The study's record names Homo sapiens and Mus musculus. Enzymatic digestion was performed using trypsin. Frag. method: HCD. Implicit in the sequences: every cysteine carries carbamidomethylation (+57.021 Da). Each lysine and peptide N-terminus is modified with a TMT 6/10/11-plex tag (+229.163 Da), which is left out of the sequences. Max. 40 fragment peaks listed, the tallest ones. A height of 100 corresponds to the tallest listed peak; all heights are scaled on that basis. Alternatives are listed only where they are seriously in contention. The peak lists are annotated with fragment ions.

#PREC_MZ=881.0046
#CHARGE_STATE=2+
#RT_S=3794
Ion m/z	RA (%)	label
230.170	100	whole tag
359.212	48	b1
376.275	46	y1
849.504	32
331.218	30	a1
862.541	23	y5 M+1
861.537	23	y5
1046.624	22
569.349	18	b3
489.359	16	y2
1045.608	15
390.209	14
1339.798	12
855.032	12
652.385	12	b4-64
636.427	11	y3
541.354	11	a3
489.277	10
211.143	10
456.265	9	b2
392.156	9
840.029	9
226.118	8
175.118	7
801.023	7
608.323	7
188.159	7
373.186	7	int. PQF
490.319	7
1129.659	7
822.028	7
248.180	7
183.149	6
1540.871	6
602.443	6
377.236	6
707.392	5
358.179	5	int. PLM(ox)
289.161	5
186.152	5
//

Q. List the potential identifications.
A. EPLM(ox)PSPQFIK (confidence 99%)

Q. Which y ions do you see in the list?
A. y1, y2, y3 and y5.

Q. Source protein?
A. Mitochondrial import receptor subunit TOM70 (TOMM70, O94826, Homo sapiens), residues 248 to 258; the same sequence is also encoded elsewhere (other genes: 2).

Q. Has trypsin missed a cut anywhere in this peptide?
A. Zero missed sites.